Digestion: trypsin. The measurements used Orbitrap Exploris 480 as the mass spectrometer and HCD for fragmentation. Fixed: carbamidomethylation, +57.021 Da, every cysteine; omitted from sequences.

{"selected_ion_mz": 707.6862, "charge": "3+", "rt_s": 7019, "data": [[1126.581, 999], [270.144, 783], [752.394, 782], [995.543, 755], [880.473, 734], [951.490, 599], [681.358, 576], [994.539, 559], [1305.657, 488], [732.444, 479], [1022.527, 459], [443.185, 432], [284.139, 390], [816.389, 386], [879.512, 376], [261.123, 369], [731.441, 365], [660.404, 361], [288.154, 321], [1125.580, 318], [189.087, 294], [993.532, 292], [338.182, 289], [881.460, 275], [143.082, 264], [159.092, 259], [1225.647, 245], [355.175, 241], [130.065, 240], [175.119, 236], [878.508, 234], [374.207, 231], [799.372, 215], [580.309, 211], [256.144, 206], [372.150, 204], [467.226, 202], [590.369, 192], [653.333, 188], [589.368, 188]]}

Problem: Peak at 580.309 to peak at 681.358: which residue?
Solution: Gap: 101.049 | Match: threonine (T) | Residue mass: 101.048

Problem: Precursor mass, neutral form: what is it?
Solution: It is 2120.037 Da, since (m/z − 1.00728) × 3 gives that value.

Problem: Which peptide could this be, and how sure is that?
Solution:
#1 AADNAPYLPWAAQATLEYR [99%]

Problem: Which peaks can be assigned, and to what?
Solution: 175.119 is y1, 338.182 is y2, 467.226 is y3, 580.309 is y4, 681.358 is y5, 752.394 is y6, 951.490 is y8, 1022.527 is y9, 1305.657 is y11, 653.333 is y11^2+, 143.082 is b2, 372.150 is b4, 443.185 is b5, 816.389 is b8, 355.175 is internal-PWA, 374.207 is internal-PYL, 159.092 is W immonium
Apparently also in the isolation window: STVMDFAASTLLR, 2+, precursor 706.37. Ions: 189.087 is b2, 288.154 is b3, 589.368 is y5, 660.404 is y6, 731.441 is y7, 878.508 is y8, 993.532 is y9